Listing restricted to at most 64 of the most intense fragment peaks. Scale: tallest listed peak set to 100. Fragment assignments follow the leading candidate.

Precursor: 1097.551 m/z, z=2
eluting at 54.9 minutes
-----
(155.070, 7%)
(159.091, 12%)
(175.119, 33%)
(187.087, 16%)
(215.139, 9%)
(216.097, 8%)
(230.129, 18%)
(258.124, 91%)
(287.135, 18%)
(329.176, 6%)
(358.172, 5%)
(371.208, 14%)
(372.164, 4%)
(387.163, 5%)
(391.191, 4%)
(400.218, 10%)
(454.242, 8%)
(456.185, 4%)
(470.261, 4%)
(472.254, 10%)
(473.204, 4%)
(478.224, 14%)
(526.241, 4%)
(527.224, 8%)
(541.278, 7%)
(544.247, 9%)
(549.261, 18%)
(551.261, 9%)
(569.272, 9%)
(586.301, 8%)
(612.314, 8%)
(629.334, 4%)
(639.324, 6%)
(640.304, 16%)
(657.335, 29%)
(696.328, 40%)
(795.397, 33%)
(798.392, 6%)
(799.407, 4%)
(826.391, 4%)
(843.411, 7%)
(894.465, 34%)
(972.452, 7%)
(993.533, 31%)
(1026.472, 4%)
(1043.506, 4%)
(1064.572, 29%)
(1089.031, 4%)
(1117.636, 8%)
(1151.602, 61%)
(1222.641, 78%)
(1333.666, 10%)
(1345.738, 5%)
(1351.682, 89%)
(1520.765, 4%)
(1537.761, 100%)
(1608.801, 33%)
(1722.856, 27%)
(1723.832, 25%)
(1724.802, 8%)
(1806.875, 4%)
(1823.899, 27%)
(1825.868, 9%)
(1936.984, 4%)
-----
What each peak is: imm. W (159.091) | y1 (175.119) | int(IT) (215.139) | int(TN) (216.097) | a2 (230.129) | b2 (258.124) | int(TNA) (287.135) | b3 (371.208) | int(NAW) (372.164) | int(AWE) (387.163) | y3 (391.191) | int(ITNA) (400.218) | b4-H2O (454.242) | b4 (472.254) | y4 (478.224) | y5 (549.261) | b5-NH3 (569.272) | b5 (586.301) | b6-H2O (639.324) | b6-NH3 (640.304) | b6 (657.335) | y6 (696.328) | y7 (795.397) | b7-NH3 (826.391) | b7 (843.411) | y8 (894.465) | b8 (972.452) | y9 (993.533) | b9-NH3 (1026.472) | y10 (1064.572) | parent-NH3++ (1089.031) | y11 (1151.602) | y12 (1222.641) | y13-H2O (1333.666) | y13 (1351.682) | y14 (1537.761) | y15 (1608.801) | y16 (1722.856) | y17-NH3 (1806.875) | y17 (1823.899) | y18 (1936.984)
Proposed peptides:
1) AWITNAWEASAVVVFASTDR 99%
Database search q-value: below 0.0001
Protein: Short-chain specific acyl-CoA dehydrogenase, mitochondrial (ACADS, Q3ZBF6)
Residues: 184-203
Taxon: Bos taurus
Precursor neutral mass: 2193.087 Da

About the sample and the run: Sample species: Bos taurus. Sample conditions: strain: Holstein; material: rumen epithelium. Cleaved with trypsin. Spectra from Q Exactive HF, fragmentation method HCD.